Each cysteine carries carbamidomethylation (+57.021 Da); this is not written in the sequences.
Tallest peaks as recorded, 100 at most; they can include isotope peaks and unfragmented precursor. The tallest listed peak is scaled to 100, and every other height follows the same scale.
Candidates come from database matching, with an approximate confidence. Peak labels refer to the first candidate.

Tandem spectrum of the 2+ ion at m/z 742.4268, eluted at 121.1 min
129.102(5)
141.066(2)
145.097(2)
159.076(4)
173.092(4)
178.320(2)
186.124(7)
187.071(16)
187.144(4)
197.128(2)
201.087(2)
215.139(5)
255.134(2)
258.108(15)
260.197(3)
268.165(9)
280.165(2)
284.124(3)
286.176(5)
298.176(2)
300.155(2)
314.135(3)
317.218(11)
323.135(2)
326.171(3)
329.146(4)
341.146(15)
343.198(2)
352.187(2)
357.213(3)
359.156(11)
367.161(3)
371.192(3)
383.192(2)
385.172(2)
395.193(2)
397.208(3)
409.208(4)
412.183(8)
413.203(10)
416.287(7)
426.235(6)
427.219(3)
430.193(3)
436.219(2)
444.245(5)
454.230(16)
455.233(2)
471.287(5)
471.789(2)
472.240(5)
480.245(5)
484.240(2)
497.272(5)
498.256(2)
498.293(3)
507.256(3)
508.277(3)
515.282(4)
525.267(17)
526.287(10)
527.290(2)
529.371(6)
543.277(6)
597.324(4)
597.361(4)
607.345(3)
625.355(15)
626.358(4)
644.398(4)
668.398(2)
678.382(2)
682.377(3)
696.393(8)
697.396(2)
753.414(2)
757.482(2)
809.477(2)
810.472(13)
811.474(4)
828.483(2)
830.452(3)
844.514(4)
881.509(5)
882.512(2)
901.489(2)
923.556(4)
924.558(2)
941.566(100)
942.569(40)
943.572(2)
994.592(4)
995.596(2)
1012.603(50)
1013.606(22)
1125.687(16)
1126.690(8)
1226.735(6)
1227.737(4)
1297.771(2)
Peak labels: 145.097 = internal-AT-CO, 159.076 = a2, 173.092 = internal-AT, 186.124 = internal-GK, 187.071 = b2, 187.144 = internal-TL-CO, 197.128 = internal-TL-H2O, 201.087 = internal-EA, 215.139 = internal-TL, 258.108 = b3, 260.197 = y2, 268.165 = internal-ATL-H2O, 280.165 = internal-PSL-H2O, 286.176 = internal-ATL, 298.176 = internal-PSL, 317.218 = y3, 341.146 = b4-H2O, 357.213 = internal-ATLA, 359.156 = b4, 413.203 = internal-PSLD, 416.287 = y4, 444.245 = a5, 454.230 = b5-H2O, 455.233 = b5-H2O iso1, 471.287 = y9^2, 471.789 = y9^2 iso1, 472.240 = b5, 498.293 = y10-NH3^2, 515.282 = a6, 525.267 = b6-H2O, 526.287 = internal-PSLDL, 527.290 = internal-PSLDL iso1, 529.371 = y5, 543.277 = b6, 625.355 = internal-PSLDLV, 626.358 = internal-PSLDLV iso1, 644.398 = y6, 757.482 = y7, 844.514 = y8, 923.556 = y9-H2O, 924.558 = y9-H2O iso1, 941.566 = y9, 942.569 = y9 iso1, 943.572 = y9 iso2, 994.592 = y10-H2O, 995.596 = y10-H2O iso1, 1012.603 = y10, 1013.606 = y10 iso1, 1125.687 = y11, 1126.690 = y11 iso1, 1226.735 = y12, 1227.737 = y12 iso1, 1297.771 = y13
Hits:
1. GEATLAPSLDLVGKI, strong
PTMs: none | Molecular formula: C66H114N16O22 | Calculated mass: 1482.8294 Da | Mass error: +6.5 ppm | Matched intensity: 77% | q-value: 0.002 | Precursor neutral mass: 1482.839 Da | Termini: one end was not made by the enzyme | Order not fixed by the main ion series: G1-E2, K14-I15

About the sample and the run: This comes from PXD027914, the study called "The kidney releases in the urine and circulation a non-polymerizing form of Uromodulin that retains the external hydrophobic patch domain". The proteins had been digested by trypsin. Peptide fragmentation: HCD.